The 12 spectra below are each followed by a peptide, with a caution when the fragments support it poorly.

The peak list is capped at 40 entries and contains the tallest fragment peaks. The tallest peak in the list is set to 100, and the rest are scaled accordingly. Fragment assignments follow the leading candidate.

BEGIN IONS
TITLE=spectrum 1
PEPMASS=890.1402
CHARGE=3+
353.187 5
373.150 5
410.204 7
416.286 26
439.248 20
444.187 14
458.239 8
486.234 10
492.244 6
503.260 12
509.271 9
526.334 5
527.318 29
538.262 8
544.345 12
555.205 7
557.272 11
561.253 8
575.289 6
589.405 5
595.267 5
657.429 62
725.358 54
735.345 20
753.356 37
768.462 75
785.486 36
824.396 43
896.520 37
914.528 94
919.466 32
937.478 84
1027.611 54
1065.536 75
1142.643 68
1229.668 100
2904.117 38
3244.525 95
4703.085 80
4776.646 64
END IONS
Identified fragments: {"416.286": "y4", "544.345": "y5 +Q", "657.429": "y6 +L", "785.486": "y7 +Q", "914.528": "y8 +E", "1027.611": "y9 +L", "1142.643": "y10 +D", "1229.668": "y11 +S", "492.244": "b4", "753.356": "b7 +GGF", "824.396": "b8 +A", "937.478": "b9 +I", "1065.536": "b11 +GA", "527.318": "y5-NH3", "768.462": "y7-NH3", "896.520": "y8-H2O", "735.345": "b7-H2O", "919.466": "b9-H2O", "725.358": "a7"}
Peptide call: KAYEGGFAIGAFNISDLEQLQGVLK
Confidence in the match: very strong, 99%
Modifications: none | Matched intensity: 69% | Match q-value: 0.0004 | Organism: Clostridioides difficile | Stretches of unproven order: K1-E4, G5-F7, G10-A11, F12-I14, G22-K25

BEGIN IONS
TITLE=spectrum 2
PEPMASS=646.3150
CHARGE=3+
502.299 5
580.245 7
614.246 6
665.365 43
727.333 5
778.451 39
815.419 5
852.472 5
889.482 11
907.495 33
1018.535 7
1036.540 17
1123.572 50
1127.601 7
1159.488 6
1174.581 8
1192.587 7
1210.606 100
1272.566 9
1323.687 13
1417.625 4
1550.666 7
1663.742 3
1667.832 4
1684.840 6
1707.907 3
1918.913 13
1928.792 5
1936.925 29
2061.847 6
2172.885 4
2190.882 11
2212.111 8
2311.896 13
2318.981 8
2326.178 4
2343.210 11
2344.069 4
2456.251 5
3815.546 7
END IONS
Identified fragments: {"502.299": "y4", "665.365": "y5 +Y", "778.451": "y6 +I", "907.495": "y7 +E", "1036.540": "y8 +E", "1123.572": "y9 +S", "1210.606": "y10 +S", "1323.687": "y11 +L", "1684.840": "y14 +HSH", "614.246": "b5", "727.333": "b6 +L", "1159.488": "b10", "580.245": "b10++", "1272.566": "b11 +I", "1550.666": "b13 +YD", "1663.742": "b14 +L", "889.482": "y7-H2O", "1018.535": "y8-H2O", "1192.587": "y10-H2O", "1667.832": "y14-NH3", "1417.625": "b12-H2O", "1936.925": "prec"}
Peptide call: HDHSHLSSEEIYDLVR
Confidence in the match: very strong, 99%
Modifications: none | Matched intensity: 77% | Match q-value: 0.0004 | Organism: Clostridioides difficile | Stretches of unproven order: H1-D2, H3-H5, V15-R16

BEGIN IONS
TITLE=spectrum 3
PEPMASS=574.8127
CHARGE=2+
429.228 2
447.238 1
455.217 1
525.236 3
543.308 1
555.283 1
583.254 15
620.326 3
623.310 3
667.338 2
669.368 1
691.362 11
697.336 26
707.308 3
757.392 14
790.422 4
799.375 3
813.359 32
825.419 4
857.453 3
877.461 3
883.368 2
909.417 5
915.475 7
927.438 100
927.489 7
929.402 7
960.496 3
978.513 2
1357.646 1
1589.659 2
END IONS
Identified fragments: {"620.326": "y6", "691.362": "y7 +A", "790.422": "y8 +V", "877.461": "y9 +S", "978.513": "y10 +T", "960.496": "y10-H2O", "927.489": "b10-H2O"}
Peptide call: GLTSVATDSLGK
Confidence in the match: strong, 90%
Modifications: none | Matched intensity: 12% | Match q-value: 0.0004 | Organism: Clostridioides difficile | Stretches of unproven order: G1-L2, T7-K12

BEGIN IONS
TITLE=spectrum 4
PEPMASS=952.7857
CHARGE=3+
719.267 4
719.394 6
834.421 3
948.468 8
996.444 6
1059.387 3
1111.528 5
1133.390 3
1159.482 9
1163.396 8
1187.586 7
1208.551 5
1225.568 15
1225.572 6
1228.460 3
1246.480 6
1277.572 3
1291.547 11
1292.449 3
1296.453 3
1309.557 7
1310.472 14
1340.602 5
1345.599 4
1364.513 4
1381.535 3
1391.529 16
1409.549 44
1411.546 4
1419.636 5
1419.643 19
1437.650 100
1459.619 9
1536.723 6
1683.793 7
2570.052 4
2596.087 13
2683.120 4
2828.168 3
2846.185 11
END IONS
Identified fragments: {"996.444": "y8", "1345.599": "y10 +WY", "1459.619": "y11 +N", "1187.586": "b10"}
Peptide call: SPYLLQHAYNPINWYSWNDEAFK
Confidence in the match: weak, 60%

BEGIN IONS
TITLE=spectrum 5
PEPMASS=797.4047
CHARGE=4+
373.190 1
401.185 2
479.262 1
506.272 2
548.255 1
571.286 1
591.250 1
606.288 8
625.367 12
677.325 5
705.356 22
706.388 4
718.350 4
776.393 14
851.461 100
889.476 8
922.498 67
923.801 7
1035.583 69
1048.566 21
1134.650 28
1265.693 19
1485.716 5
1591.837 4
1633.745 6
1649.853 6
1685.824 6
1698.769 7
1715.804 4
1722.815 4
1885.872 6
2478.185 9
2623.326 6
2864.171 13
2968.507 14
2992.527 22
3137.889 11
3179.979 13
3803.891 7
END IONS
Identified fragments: {"625.367": "y5", "851.461": "y7 +PE", "922.498": "y8 +A", "1035.583": "y9 +L", "1134.650": "y10 +V", "1265.693": "y11 +M", "2968.507": "y26", "401.185": "b4-H2O", "548.255": "b5-H2O", "479.262": "int HELV", "506.272": "int FTTR", "606.288": "int PEHEL", "705.356": "int PEHELV"}
Peptide call: SMTVFTTRPDTTYGVTYMVLAPEHELVK
Confidence in the match: strong, 90%
Modifications: none | Matched intensity: 64% | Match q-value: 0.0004 | Organism: Clostridioides difficile | Stretches of unproven order: S1-M2, T3-Y17, P22-E23, H24-K28

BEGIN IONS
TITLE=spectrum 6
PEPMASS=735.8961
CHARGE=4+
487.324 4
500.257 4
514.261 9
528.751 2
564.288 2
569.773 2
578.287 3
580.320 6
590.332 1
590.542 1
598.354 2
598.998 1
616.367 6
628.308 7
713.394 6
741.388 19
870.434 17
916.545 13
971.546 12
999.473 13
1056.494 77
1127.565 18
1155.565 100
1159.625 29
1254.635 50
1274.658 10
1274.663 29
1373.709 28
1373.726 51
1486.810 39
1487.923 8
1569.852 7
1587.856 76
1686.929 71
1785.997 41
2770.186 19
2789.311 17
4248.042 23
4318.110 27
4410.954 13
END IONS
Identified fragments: {"487.324": "y4", "616.367": "y5 +E", "916.545": "y8 +TAK", "1159.625": "y10 +NE", "580.320": "y10++", "1274.658": "y11 +D", "1373.726": "y12 +V", "1486.810": "y13 +I", "1587.856": "y14 +T", "1686.929": "y15 +V", "1785.997": "y16 +V", "971.546": "y18++ +GV", "514.261": "b4", "628.308": "b5 +N", "741.388": "b6 +L", "870.434": "b7 +E", "999.473": "b8 +E", "1056.494": "b9 +G", "528.751": "b9++", "1155.565": "b10 +V", "578.287": "b10++", "1254.635": "b11 +V", "598.354": "y5-H2O", "1569.852": "y14-H2O", "569.773": "b10-NH3++", "713.394": "a6", "1127.565": "a10"}
Peptide call: RELDNLEEGVVVTIVDNETAKENILK
Confidence in the match: very strong, 99%
Modifications: none | Matched intensity: 80% | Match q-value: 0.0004 | Organism: Clostridioides difficile | Stretches of unproven order: R1-D4, N17-E18, T19-K21, N23-K26

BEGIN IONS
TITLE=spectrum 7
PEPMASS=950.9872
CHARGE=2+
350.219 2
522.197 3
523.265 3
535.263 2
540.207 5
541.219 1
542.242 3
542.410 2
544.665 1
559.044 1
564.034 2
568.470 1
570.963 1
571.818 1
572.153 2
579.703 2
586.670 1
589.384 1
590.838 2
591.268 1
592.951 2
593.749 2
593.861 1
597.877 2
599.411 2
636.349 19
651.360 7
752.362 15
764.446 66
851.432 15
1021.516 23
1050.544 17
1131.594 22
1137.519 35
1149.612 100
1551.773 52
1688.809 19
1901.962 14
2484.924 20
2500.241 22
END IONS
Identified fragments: {"651.360": "y6", "764.446": "y7 +I", "1050.544": "y10 +GND", "1149.612": "y11 +V", "1688.809": "y16", "350.219": "b3 +LVH", "752.362": "b7", "851.432": "b8 +V", "1137.519": "b11 +GND", "1131.594": "y11-H2O"}
Peptide call: LVHGTEDVGNDIGSGFRK
Confidence in the match: strong, 90%
Modifications: none | Matched intensity: 60% | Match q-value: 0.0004 | Organism: Clostridioides difficile | Stretches of unproven order: L1-V2, G4-D7, G9-D11, G13-K18

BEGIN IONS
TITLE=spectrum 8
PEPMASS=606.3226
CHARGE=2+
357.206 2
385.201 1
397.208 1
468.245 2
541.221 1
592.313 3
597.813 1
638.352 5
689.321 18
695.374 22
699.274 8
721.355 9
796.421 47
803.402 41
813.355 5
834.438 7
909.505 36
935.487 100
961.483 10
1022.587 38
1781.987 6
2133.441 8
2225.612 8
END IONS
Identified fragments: {"592.313": "y5", "721.355": "y6 +E", "834.438": "y7 +L", "935.487": "y8 +T", "468.245": "y8++", "597.813": "prec-NH3++"}
Peptide call: YITLESNLMK
Confidence in the match: strong, 90%
Modifications: none | Matched intensity: 32% | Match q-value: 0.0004 | Organism: Clostridioides difficile | Stretches of unproven order: Y1-I2, S6-K10

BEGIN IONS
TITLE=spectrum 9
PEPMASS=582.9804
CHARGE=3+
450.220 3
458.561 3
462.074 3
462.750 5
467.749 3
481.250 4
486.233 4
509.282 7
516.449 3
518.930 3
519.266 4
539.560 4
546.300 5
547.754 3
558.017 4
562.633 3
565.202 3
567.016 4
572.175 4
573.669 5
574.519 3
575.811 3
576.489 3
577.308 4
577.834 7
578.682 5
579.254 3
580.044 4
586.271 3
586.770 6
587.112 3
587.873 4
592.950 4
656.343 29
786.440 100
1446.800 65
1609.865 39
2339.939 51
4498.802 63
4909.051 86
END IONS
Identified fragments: {"786.440": "y8", "546.300": "y11++ +APH", "1446.800": "y14 +ILE", "1609.865": "y15 +Y", "656.343": "b5", "481.250": "b8++ +APH", "577.308": "prec-NH3+++"}
Peptide call: HYILEAPHPSPLSASK
Confidence in the match: strong, 90%
Modifications: none | Matched intensity: 44% | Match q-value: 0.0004 | Organism: Clostridioides difficile | Stretches of unproven order: I3-E5, A6-H8, P9-K16

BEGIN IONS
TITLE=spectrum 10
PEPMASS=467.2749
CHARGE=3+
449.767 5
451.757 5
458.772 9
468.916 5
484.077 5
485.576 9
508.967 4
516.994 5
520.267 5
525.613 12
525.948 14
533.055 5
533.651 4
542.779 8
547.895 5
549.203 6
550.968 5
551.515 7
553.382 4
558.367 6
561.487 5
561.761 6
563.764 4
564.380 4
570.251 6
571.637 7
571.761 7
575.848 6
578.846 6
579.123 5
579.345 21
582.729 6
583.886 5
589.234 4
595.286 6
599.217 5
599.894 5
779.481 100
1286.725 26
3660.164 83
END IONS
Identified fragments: {"779.481": "y7", "458.772": "y8++ +H", "579.345": "y10++ +IQ", "1286.725": "y11 +E", "449.767": "y8-H2O++"}
Peptide call: IEIQHPTLAHIK
Confidence in the match: strong, 90%
Modifications: none | Matched intensity: 36% | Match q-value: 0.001 | Organism: Clostridioides difficile | Stretches of unproven order: I3-Q4, P6-K12

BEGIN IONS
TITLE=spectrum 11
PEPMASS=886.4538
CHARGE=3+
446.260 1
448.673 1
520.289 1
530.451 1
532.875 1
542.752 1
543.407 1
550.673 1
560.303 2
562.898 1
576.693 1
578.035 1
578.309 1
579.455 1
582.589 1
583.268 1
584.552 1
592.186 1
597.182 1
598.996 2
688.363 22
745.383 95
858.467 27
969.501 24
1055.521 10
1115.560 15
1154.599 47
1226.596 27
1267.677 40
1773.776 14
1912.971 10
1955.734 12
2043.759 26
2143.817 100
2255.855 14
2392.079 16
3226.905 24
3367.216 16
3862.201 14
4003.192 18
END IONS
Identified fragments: {"446.260": "y4", "560.303": "y5 +N", "688.363": "y7 +GA", "745.383": "y8 +G", "858.467": "y9 +L", "1115.560": "y11 +EQ", "1055.521": "b9", "1154.599": "b10 +V", "1267.677": "b11 +L", "1912.971": "b16", "969.501": "y10-NH3", "1226.596": "y12-NH3", "578.309": "b5-H2O"}
Peptide call: VERPNPQYAVLM(+15.99)QEQLGGANGELK
Confidence in the match: strong, 90%
Modifications: oxidation on M12 | Matched intensity: 54% | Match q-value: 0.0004 | Organism: Clostridioides difficile | Stretches of unproven order: V1-A9, M12-Q13, E14-Q15, G18-A19, G21-K24

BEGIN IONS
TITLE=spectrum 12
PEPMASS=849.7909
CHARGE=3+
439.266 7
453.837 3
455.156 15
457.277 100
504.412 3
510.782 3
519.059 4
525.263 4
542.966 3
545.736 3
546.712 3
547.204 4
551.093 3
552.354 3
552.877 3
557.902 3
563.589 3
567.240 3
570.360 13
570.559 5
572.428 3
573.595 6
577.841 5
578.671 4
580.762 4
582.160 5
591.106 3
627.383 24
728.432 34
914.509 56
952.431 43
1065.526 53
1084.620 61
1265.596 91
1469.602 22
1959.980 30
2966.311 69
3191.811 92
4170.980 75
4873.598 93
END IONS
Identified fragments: {"457.277": "y4", "570.360": "y5 +I", "627.383": "y6 +G", "728.432": "y7 +T", "914.509": "y8 +W", "1084.620": "y10 +GL", "952.431": "b9", "1065.526": "b10 +I", "1265.596": "b12 +AE", "439.266": "y4-H2O", "1959.980": "b19-H2O"}
Peptide call: HSDLVDGEVIAEVVGLWTGIPVNK
Confidence in the match: strong, 90%
Modifications: none | Matched intensity: 53% | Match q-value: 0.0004 | Organism: Clostridioides difficile | Stretches of unproven order: H1-V9, A11-E12, G15-L16, P21-K24

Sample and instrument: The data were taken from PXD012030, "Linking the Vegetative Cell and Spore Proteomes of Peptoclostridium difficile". This one is from Clostridioides difficile 630. Bead-beating lysis, reduction/alkylation, Lys-C/trypsin digestion, C18 desalting, ZIC-HILIC fractionation into 10 fractions; nanoLC C18 (120 min gradient) on Apex Ultra 7 T FT-ICR, data-dependent MS/MS; 15N metabolic labelling of vegetative cells. The peptides come from proteins digested with trypsin.